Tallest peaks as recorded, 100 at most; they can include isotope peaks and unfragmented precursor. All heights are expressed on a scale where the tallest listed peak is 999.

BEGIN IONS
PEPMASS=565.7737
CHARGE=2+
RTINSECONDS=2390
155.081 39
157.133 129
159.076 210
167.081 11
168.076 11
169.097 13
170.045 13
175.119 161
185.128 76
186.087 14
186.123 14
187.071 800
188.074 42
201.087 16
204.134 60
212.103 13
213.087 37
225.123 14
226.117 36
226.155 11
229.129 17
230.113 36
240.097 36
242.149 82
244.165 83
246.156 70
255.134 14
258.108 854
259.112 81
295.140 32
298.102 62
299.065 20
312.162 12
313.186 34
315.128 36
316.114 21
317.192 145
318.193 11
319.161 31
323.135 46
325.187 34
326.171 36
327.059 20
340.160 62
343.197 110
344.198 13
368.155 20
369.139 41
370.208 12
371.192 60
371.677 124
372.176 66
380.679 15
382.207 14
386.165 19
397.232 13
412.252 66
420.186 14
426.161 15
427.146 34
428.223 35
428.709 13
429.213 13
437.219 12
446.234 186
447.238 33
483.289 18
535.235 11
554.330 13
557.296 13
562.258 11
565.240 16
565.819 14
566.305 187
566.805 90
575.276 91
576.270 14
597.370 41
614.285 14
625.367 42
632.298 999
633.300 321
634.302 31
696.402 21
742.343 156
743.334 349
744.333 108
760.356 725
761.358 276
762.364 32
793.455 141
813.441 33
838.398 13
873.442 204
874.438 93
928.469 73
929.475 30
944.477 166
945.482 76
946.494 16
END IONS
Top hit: GEALQGEEAAR
How sure: very strong, 99%
Mass error: -3.1 ppm | Intensity explained: 81% | Bond coverage: 9 of 10 | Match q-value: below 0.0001 | From protein: Flavin-dependent thymidylate synthase (thyX, Q5LTY7) | Position in protein: 152-162 | Species: Ruegeria pomeroyi | Precursor neutral mass: 1129.533 Da | Stretches of unproven order: G1-E2
Fragment annotation: 157.133 [internal-AL-CO], 159.076 [a(2)+], 175.119 [y(1)+], 185.128 [internal-AL], 186.087 [internal-QG], 187.071 [b(2)+], 188.074 [b(2)+ 13C], 201.087 [internal-EA], 229.129 [y(2)-NH3+], 230.113 [a(3)+], 240.097 [b(3)-H2O+], 242.149 [internal-LQ], 246.156 [y(2)+], 258.108 [b(3)+], 259.112 [b(3)+ 13C], 298.102 [internal-GEE-H2O], 313.186 [internal-ALQ], 315.128 [internal-QGE], 316.114 [internal-GEE], 317.192 [y(3)+], 318.193 [y(3)+ 13C], 343.197 [a(4)+], 344.198 [a(4)+ 13C], 370.208 [internal-ALQG], 371.192 [b(4)+], 371.677 [y(7)-H2O++], 372.176 [y(7)-H2O++ 13C], 380.679 [y(7)++], 428.223 [y(4)-H2O+], 428.709 [y(8)-NH3++], 429.213 [y(8)-NH3++ 13C], 437.219 [y(8)++], 446.234 [y(4)+], 447.238 [y(4)+ 13C], 575.276 [y(5)+], 614.285 [y(6)-H2O+], 632.298 [y(6)+], 633.300 [y(6)+ 13C], 634.302 [y(6)+ 13C2], 742.343 [y(7)-H2O+], 743.334 [y(7)-NH3+], 744.333 [y(7)-NH3+ 13C], 760.356 [y(7)+], 761.358 [y(7)+ 13C], 762.364 [y(7)+ 13C2], 873.442 [y(8)+], 874.438 [y(8)+ 13C], 944.477 [y(9)+], 945.482 [y(9)+ 13C], 946.494 [y(9)+ 13C2]

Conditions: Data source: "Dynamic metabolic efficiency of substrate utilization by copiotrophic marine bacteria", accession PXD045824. The study's record names Alteromonas macleodii and Ruegeria pomeroyi DSS-3. Sample conditions: strain: DSS-3; material: cells; medium: acetate. Cleavage enzyme: trypsin. Measured on Orbitrap Fusion.